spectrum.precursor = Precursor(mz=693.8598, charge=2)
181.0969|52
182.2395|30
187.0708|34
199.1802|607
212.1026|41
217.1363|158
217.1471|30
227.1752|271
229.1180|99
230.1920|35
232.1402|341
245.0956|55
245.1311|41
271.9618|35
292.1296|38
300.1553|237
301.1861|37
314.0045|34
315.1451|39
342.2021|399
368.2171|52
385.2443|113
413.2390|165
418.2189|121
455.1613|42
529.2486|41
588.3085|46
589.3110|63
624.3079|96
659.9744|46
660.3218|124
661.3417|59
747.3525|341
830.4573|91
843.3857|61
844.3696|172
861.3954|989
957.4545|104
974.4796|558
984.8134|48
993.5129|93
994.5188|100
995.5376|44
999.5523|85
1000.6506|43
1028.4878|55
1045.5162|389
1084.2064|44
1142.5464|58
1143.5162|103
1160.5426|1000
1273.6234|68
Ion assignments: 232.14: y2, 418.22: y3, 660.32: y5, 747.35: y6, 861.40: y7, 974.48: y8, 1045.52: y9, 1160.54: y10, 1273.62: y11, 227.18: b2, 342.20: b3, 413.24: b4, 529.25: y4-NH3, 843.39: y7-H2O, 844.37: y7-NH3, 957.45: y8-NH3, 1028.49: y9-NH3, 1143.52: y10-NH3, 199.18: a2, 385.24: a4, 187.07: internal DA, 229.12: internal LD, 300.16: internal LDA, 315.15: internal QW
Leading candidate: LLDALNSNQWGR (99%)
Theoretical neutral mass: 1385.7052 Da; Precursor error: -0.1 ppm; Share of listed intensity explained: 80%; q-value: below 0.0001; Neutral mass: 1385.705 Da; Residues whose order the peaks leave open: N8-Q9, G11-R12

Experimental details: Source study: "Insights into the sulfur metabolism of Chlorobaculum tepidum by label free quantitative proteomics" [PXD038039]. This sample is of Chlorobaculum tepidum TLS origin. Proteolysis was carried out with trypsin. Tandem mass spectra were obtained by HCD.